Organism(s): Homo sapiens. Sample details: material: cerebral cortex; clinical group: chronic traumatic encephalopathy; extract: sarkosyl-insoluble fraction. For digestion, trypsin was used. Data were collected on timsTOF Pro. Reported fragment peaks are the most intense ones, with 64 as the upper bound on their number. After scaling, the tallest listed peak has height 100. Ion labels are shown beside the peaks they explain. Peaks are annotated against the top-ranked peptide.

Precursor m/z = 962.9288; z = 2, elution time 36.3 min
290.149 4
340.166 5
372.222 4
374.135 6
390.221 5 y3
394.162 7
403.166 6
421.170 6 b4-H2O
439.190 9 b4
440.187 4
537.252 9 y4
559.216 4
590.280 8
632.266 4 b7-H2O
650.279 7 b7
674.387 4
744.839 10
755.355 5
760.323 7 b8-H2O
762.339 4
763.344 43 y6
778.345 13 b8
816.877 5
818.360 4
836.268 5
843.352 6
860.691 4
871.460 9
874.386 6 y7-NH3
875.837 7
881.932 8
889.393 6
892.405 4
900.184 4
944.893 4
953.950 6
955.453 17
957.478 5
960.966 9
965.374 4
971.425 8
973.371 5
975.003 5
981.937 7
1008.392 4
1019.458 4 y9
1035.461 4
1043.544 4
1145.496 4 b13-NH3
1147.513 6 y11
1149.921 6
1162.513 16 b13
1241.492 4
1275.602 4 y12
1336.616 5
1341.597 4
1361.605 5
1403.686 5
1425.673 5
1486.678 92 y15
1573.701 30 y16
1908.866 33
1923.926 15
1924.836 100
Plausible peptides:
1) TSYSPGGQGAGAQPEM(ox)WGK (0.90)
PTMs: oxidation on M16; Chemical formula: C82H121N23O29S; Monoisotopic mass: 1923.8421 Da; Explained intensity: 40%; Cleavages seen: 8 of 18; Protein's organism: Homo sapiens; Precursor neutral mass: 1923.843 Da; Residues whose order the peaks leave open: T1-Y3, P5-G7, G9-A10, G11-Q13, P14-E15, W17-K19